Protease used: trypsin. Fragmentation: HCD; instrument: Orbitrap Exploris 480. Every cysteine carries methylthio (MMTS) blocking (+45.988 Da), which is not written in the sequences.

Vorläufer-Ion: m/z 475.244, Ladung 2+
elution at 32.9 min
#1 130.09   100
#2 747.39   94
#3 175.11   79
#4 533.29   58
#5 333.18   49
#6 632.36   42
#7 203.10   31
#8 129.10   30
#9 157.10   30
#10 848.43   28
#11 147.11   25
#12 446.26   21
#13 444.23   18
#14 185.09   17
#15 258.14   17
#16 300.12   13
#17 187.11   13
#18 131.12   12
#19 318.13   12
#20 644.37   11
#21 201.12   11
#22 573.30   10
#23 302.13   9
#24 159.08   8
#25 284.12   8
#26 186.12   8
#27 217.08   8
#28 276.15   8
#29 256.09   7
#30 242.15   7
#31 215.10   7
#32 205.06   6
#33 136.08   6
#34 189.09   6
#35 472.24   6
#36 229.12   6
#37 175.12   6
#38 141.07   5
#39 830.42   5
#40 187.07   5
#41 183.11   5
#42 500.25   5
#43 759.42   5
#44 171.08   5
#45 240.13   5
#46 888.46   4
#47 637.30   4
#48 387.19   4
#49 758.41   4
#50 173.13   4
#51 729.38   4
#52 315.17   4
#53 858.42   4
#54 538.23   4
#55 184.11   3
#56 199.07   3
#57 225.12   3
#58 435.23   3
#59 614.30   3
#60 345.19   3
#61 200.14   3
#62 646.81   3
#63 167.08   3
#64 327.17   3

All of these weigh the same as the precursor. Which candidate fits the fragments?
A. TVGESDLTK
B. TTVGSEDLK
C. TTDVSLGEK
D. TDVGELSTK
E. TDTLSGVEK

C, TTDVSLGEK.

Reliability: 99%
Peak annotations: y1-NH3 130.09, y7 747.39, a2 175.11, y5 533.29, y3 333.18, y6 632.36, b2 203.10, y1-H2O 129.10, y8 848.43, y1 147.11, y4 446.26, b2-H2O 185.09, y2-H2O 258.14, b3-H2O 300.12, VS internal 187.11, b3 318.13, SL internal 201.12, DVS internal 302.13, GE-CO internal 159.08, DVS-H2O internal 284.12, TD internal 217.08, y2 276.15, DV internal 215.10, TD-CO internal 189.09, y8-H2O 830.42, GE internal 187.07, SL-H2O internal 183.11, SLGE internal 387.19, SL-CO internal 173.13, y7-H2O 729.38, y3-H2O 315.17, TD-H2O internal 199.07